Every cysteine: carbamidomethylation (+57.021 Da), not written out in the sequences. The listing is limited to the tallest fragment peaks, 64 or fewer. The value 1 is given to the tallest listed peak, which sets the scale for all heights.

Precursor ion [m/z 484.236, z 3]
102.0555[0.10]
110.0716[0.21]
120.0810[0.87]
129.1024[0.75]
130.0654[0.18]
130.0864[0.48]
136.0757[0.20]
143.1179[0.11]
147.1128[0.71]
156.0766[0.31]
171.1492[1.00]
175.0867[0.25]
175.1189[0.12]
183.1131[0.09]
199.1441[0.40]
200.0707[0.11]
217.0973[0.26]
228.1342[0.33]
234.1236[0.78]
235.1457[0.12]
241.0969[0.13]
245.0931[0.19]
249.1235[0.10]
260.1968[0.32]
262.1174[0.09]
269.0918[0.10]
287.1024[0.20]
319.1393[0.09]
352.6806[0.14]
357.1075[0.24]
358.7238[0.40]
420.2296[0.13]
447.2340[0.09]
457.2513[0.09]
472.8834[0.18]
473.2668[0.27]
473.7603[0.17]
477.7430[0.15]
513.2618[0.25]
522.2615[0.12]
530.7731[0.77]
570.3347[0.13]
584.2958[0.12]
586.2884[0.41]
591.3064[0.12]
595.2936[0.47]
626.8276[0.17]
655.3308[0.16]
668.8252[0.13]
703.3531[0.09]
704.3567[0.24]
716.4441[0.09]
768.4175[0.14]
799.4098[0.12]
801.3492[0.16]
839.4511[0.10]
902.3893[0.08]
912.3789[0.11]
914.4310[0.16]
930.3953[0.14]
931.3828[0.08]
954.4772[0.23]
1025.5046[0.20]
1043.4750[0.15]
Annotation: 147.1128 = y1 +K; 260.1968 = y2 +L; 716.4441 = y6; 358.7238 = y6²⁺; 530.7731 = y9²⁺ +DND; 595.2936 = y10²⁺ +E; 668.8252 = y11²⁺ +F; 262.1174 = b2 +NF; 129.1024 = y1-H2O; 130.0864 = y1-NH3; 522.2615 = y9-NH3²⁺; 586.2884 = y10-H2O²⁺; 245.0931 = b2-NH3; 234.1236 = a2; 457.2513 = int NRSV; 102.0555 = E immonium; 120.0810 = F immonium
Top candidate: NFEDNDNRSVLK (99%)
Chemical formula: C60H95N19O23 | Theoretical neutral mass: 1449.6848 Da | Intensity explained: 44% | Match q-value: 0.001 | Protein: Carbonic anhydrase 1 (CA1, P00915) | Protein positions: 70-81 | Protein's organism: Homo sapiens | Observed mass: 1449.686 Da | Cleavage: one end was not made by the enzyme | Residues whose order the peaks leave open: D4-D6, N7-V10

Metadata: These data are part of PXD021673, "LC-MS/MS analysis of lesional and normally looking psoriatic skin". Source organism: Homo sapiens. Recorded for this sample: material: healthy skin; clinical group: healthy volunteer. The digest was prepared with trypsin. Acquisition: HCD on Q Exactive.